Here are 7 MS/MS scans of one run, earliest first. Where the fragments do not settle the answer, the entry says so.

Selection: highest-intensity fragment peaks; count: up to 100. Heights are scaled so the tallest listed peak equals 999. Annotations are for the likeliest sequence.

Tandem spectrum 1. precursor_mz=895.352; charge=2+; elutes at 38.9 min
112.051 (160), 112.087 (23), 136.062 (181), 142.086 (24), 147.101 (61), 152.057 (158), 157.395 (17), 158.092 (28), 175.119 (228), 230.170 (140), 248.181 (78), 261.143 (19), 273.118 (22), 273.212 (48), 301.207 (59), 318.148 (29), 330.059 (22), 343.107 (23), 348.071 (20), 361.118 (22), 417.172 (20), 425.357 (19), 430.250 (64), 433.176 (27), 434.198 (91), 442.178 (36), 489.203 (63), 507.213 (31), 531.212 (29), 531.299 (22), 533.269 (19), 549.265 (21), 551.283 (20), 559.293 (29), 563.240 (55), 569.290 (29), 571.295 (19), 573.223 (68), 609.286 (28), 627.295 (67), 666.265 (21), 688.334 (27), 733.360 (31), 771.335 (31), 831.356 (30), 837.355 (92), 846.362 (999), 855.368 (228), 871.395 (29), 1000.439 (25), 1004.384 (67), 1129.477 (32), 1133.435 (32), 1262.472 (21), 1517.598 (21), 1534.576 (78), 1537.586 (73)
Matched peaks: 112.09 -> imm R-NH3 | 158.09 -> y(1)-NH3 | 175.12 -> y(1) | 230.17 -> tag ion | 273.12 -> y(2)-NH3 | 273.21 -> a(1) | 301.21 -> b(1) | 417.17 -> y(4)-NH3 | 430.25 -> b(2) | 434.20 -> y(4) | 531.30 -> a(3) | 559.29 -> b(3) | 563.24 -> y(5) | 688.33 -> b(4) | 846.36 -> precursor-H3PO4 2+ | 871.40 -> b(7)-H3PO4 | 1000.44 -> b(8)-H3PO4 | 1004.38 -> y(10)-H3PO4 | 1129.48 -> b(9)-H3PO4 | 1133.44 -> y(11)-H3PO4 | 1262.47 -> y(12)-H3PO4 | 1517.60 -> b(13)-H3PO4
Putative IDs: {"[+229.1629]-AEEEGGS[+79.9663]EEEGSDR": "confident"}

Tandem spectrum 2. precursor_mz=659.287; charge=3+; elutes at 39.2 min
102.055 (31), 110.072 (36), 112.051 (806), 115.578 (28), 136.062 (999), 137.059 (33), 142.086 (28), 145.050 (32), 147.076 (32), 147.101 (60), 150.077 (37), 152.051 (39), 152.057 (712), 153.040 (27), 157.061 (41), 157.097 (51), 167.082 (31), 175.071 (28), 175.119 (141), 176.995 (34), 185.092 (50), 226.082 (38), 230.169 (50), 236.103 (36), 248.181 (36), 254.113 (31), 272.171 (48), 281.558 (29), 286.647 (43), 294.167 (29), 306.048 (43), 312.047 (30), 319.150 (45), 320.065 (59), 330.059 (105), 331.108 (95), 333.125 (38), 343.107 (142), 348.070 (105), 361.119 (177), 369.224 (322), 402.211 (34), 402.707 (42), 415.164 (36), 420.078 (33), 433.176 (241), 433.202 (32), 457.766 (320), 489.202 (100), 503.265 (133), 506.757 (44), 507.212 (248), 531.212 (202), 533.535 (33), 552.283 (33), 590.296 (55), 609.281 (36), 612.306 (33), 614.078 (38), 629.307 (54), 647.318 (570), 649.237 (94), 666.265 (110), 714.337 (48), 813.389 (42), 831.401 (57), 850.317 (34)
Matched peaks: 175.12 -> y(1) | 230.17 -> tag ion | 272.17 -> y(2) | 369.22 -> y(3) | 503.27 -> b(3) | 590.30 -> b(4) | 612.31 -> y(6)-H3PO4 | 629.31 -> b(5)-H2O | 647.32 -> b(5) | 813.39 -> b(7)-H2O | 831.40 -> b(7)
Putative IDs: {"[+229.1629]-ASDSGPSSSSSSSSS[+79.9663]PPR": "possible", "[+229.1629]-ASDSGPSSSSSSS[+79.9663]SSPPR": "unlikely", "[+229.1629]-ASDSGPSSSSSSSS[+79.9663]SPPR": "unlikely", "[+229.1629]-ASDSGPSSSSSS[+79.9663]SSSPPR": "unlikely"}

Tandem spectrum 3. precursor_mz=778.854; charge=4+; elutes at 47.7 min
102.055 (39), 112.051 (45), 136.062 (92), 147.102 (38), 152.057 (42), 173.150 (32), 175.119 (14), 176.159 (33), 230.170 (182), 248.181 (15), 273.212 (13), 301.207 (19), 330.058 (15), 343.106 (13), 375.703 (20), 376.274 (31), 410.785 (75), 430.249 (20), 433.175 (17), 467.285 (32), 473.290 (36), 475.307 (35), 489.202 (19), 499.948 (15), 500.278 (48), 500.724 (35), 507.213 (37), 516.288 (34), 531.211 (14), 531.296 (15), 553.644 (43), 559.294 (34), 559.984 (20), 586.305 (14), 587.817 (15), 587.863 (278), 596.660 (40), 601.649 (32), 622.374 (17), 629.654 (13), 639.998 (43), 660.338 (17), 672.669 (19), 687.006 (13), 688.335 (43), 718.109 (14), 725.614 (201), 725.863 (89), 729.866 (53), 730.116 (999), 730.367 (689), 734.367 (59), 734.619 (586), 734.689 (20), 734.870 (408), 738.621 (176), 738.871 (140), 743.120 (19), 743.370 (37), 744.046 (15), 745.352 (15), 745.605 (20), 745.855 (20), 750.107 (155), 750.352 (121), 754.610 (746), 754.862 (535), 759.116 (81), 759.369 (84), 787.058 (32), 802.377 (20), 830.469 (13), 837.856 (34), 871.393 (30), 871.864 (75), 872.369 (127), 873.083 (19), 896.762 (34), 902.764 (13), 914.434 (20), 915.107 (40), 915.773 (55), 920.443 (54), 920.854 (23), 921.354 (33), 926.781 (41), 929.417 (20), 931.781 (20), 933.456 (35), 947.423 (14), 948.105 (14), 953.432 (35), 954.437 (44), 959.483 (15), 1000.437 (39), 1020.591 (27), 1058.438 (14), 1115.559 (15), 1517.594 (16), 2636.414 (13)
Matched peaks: 102.06 -> imm E | 230.17 -> tag ion | 273.21 -> a(1) | 301.21 -> b(1) | 376.27 -> y(1) | 410.79 -> y(3) 2+ | 430.25 -> b(2) | 475.31 -> y(4) 2+ | 499.95 -> y(8) 3+ | 531.30 -> a(3) | 559.29 -> b(3) | 586.31 -> y(11) 3+ | 587.86 -> y(6) 2+ | 622.37 -> y(7)-H3PO4 2+ | 660.34 -> a(4) | 688.34 -> b(4) | 745.35 -> b(5) | 802.38 -> b(6) | 871.39 -> b(7)-H3PO4 | 920.85 -> b(15)-H3PO4 2+ | 921.35 -> b(15)-H3PO4 2+ isotope | 1000.44 -> b(8)-H3PO4 | 1517.59 -> b(13)-H3PO4
Putative IDs: {"[+229.1629]-AEEEGGS[+79.9663]EEEGSDRS[+79.9663]PQESK[+229.1629]K[+229.1629]": "likely", "[+229.1629]-AEEEGGSEEEGS[+79.9663]DRS[+79.9663]PQESK[+229.1629]K[+229.1629]": "unlikely"}

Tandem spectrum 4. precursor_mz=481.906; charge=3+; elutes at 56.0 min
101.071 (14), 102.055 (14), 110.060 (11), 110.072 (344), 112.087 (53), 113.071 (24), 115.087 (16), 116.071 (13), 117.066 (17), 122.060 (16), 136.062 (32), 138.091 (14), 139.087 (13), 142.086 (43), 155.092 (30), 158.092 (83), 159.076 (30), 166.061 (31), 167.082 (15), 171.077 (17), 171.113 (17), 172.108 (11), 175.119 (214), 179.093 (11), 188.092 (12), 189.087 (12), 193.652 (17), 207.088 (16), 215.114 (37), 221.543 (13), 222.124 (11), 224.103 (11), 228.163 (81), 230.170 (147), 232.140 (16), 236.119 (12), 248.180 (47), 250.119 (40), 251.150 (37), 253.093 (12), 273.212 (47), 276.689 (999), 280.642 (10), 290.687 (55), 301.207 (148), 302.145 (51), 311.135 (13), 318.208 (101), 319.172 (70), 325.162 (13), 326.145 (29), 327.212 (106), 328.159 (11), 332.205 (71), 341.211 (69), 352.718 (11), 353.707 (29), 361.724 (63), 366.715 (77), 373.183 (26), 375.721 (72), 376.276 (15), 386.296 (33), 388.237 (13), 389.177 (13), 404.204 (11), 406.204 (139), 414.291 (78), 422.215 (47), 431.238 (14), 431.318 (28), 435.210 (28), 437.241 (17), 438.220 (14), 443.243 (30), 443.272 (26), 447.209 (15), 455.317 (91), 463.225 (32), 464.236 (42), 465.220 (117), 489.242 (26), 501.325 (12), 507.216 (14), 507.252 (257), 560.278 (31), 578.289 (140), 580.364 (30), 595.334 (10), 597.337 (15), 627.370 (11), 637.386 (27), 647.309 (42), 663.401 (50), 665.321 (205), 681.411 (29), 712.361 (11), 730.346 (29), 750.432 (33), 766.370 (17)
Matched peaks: 112.09 -> imm R-NH3 | 158.09 -> y(1)-NH3 | 175.12 -> y(1) | 215.11 -> y(2)-NH3 | 230.17 -> tag ion | 232.14 -> y(2) | 273.21 -> a(1) | 280.64 -> y(6)-H2O 2+ | 301.21 -> b(1) | 302.15 -> y(3)-NH3 | 319.17 -> y(3) | 386.30 -> a(2) | 389.18 -> y(4)-NH3 | 406.20 -> y(4) | 414.29 -> b(2) | 489.24 -> y(5)-H2O | 507.25 -> y(5) | 560.28 -> y(6)-H2O | 578.29 -> y(6) | 580.36 -> b(4)-H3PO4 | 647.31 -> y(7)-H2O | 665.32 -> y(7) | 681.41 -> b(5)-H3PO4 | 766.37 -> y(8)
Putative IDs: {"[+229.1629]-AIS[+79.9663]PTSATSSGR": "probable"}

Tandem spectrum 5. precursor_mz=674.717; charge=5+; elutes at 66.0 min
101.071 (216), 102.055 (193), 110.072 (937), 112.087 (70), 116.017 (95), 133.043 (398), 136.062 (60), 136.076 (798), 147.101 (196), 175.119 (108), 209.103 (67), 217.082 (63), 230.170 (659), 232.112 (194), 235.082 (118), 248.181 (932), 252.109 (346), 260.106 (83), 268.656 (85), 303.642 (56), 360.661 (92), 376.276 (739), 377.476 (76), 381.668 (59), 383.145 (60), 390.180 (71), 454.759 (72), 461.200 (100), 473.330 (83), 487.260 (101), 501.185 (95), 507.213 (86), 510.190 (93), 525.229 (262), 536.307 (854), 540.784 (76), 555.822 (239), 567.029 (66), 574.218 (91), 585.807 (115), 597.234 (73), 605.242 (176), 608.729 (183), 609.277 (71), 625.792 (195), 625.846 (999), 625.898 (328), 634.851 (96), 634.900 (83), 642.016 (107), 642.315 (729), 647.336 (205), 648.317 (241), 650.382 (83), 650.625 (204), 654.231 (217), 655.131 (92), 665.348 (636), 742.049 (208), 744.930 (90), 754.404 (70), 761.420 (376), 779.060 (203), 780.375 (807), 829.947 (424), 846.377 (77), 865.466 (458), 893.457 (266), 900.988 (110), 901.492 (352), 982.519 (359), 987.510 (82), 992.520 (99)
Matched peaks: 101.07 -> imm Q | 102.06 -> imm E | 110.07 -> imm H | 112.09 -> imm R-NH3 | 133.04 -> imm C(cam) | 136.08 -> imm Y | 230.17 -> tag ion | 268.66 -> y(2) 2+ | 376.28 -> y(1) | 536.31 -> y(2) | 647.34 -> y(3)-H2O | 648.32 -> y(3)-NH3 | 665.35 -> y(3) | 780.38 -> y(4) | 893.46 -> y(5) | 992.52 -> y(6)
Putative IDs: {"[+229.1629]-NHRESNS[+79.9663]NQC[+57.0215]VYAAHNSVVIDEC[+57.0215]K[+229.1629]": "possible", "[+229.1629]-NHRES[+79.9663]NSNQC[+57.0215]VYAAHNSVVIDEC[+57.0215]K[+229.1629]": "unlikely", "[+229.1629]-NHRESNSNQC[+57.0215]VYAAHNS[+79.9663]VVIDEC[+57.0215]K[+229.1629]": "unlikely"}

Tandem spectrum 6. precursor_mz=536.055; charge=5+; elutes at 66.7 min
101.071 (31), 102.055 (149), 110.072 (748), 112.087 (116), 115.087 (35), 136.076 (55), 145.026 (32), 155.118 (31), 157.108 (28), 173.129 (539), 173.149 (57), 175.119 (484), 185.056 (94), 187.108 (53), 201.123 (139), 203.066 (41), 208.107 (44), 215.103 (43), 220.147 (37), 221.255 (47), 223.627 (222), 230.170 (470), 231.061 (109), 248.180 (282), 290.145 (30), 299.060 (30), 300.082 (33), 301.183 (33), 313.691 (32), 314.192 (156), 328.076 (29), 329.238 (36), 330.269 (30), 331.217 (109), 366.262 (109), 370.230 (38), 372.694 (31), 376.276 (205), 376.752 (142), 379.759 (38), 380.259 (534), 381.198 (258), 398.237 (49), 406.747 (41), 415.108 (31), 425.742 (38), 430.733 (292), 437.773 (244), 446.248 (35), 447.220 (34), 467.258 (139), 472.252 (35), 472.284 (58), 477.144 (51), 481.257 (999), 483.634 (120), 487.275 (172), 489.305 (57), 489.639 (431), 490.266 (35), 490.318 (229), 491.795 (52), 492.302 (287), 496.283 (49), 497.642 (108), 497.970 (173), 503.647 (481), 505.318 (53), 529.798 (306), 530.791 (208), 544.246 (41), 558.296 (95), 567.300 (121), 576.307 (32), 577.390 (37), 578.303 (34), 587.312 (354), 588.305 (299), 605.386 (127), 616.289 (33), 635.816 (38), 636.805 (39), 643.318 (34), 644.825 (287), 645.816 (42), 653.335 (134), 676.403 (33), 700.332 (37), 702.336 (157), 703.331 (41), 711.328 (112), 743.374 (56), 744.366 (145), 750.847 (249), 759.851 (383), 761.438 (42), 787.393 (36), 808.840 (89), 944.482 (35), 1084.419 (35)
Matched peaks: 112.09 -> imm R-NH3 | 157.11 -> y(1)-H2O | 173.13 -> internal VT-CO | 175.12 -> y(1) | 187.11 -> internal DV-CO | 201.12 -> internal VT | 203.07 -> internal DD-CO | 215.10 -> internal DV | 223.63 -> y(3) 2+ | 230.17 -> tag ion | 231.06 -> internal DD | 290.15 -> y(2) | 331.22 -> b(1) | 380.26 -> b(3) 2+ | 381.20 -> y(6) 2+ | 430.73 -> y(7) 2+ | 437.77 -> b(4) 2+ | 446.25 -> y(3) | 472.25 -> y(8)-H2O 2+ | 472.28 -> b(5)-H3PO4 2+ | 481.26 -> y(8) 2+ | 529.80 -> b(6)-H3PO4 2+ | 530.79 -> y(9) 2+ | 544.25 -> y(4)-NH3 | 587.31 -> b(7)-H3PO4 2+ | 588.31 -> y(10) 2+ | 643.32 -> y(5)-NH3 | 644.83 -> b(8)-H3PO4 2+ | 645.82 -> y(11) 2+ | 702.34 -> b(9)-H3PO4 2+ | 703.33 -> y(12) 2+ | 711.33 -> internal AK[+229.1629]DS[+79.9663] | 743.37 -> y(6)-H2O | 744.37 -> y(6)-NH3 | 759.85 -> b(10)-H3PO4 2+ | 808.84 -> b(10) 2+ | 944.48 -> y(8)-NH3
Putative IDs: {"[+229.1629]-TAK[+229.1629]DS[+79.9663]DDDDDVTVTVDRDR": "confident"}

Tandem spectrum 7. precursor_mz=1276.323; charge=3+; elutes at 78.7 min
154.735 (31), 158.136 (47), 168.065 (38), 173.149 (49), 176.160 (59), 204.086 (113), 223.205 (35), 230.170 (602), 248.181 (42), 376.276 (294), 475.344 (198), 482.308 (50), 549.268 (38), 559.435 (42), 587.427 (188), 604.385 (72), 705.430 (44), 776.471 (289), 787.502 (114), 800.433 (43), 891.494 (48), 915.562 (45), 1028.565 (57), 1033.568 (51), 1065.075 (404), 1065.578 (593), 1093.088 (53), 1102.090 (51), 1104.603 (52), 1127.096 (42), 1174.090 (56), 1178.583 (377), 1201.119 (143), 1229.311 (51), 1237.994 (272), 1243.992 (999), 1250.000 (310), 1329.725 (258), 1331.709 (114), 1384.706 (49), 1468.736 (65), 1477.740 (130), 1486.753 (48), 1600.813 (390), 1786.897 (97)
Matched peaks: 230.17 -> tag ion | 376.28 -> y(1) | 475.34 -> y(2) | 559.44 -> a(1) | 587.43 -> b(1) | 604.39 -> y(3) | 705.43 -> y(4) | 776.47 -> y(5) | 787.50 -> b(3) | 800.43 -> internal PK[+229.1629]ESE | 891.49 -> y(6) | 915.56 -> b(5) | 1033.57 -> y(8) | 1065.08 -> y(16) 2+ | 1065.58 -> y(16) 2+ isotope | 1104.60 -> y(9) | 1329.73 -> y(11) | 1331.71 -> b(9) | 1468.74 -> b(22) 2+ | 1600.81 -> b(12)-H3PO4
Putative IDs: {"[+229.1629]-K[+229.1629]AEGAGTEEEGT[+79.9663]PK[+229.1629]ESEPQAAADATEVK[+229.1629]": "probable"}

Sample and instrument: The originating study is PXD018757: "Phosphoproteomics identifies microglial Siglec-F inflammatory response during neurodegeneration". The sample under study is from Mus musculus. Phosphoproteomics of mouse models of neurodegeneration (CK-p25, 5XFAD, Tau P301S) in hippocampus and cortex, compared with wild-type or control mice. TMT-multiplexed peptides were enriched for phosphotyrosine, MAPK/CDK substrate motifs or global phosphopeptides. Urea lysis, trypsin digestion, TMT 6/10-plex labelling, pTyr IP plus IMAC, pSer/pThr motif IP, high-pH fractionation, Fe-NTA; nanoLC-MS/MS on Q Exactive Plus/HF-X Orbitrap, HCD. The sample: method: TMT labelled, phosphopeptide enrichment, LC-MS/MS. The protein sample was treated with trypsin for digestion. Fragmentation type: HCD.